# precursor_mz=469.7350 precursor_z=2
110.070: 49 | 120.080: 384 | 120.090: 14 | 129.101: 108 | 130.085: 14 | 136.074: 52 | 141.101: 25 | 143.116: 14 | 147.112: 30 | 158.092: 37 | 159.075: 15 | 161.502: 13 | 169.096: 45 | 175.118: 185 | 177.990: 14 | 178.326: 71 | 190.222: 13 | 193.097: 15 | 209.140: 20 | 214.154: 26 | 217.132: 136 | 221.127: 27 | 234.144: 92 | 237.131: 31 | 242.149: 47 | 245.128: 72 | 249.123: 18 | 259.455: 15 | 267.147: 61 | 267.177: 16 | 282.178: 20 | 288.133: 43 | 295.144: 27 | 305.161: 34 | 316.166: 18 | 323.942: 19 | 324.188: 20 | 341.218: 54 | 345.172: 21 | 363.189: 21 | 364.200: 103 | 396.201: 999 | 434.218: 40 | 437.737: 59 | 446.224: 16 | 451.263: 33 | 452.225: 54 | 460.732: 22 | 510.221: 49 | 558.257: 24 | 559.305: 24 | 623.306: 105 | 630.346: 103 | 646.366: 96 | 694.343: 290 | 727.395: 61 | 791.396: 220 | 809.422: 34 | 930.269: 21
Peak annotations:
396.20: y7^2
120.08: F immonium
694.34: y6
791.40: y7
217.13: a2
129.10: y1-H2O
623.31: y5
364.20: y7-CH4SO^2
630.35: y6-CH4SO
234.14: y2
245.13: b2
727.40: y7-CH4SO
437.74: parent-CH4SO^2
510.22: y4
169.10: int(PA)
147.11: y1
141.10: int(PA-CO)
559.31: y5-CH4SO
558.26: int(PALM(+15.99)E)
460.73: parent-H2O^2
363.19: y3
282.18: int(PAL)
316.17: b3
446.22: y4-CH4SO
130.09: y1-NH3
Sequence: FPALM(+15.99)ESK (almost certain)
Molecular formula: C42H67N9O13S; Calculated mass: 937.4579 Da; Error: -2.6 ppm; Cleavages seen: 7 of 7; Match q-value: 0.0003; Observed mass: 937.455 Da; Stretches of unproven order: none

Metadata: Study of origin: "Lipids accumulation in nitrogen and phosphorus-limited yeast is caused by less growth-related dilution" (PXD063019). Organisms in this study: Yarrowia lipolytica and Rhodotorula toruloides. Recorded for this sample: strain: IFO0880; material: cells; method: label-free data-dependent acquisition, Orbitrap Fusion Lumos. Digestion of the proteins employed trypsin. For these spectra the fragmentation method was HCD.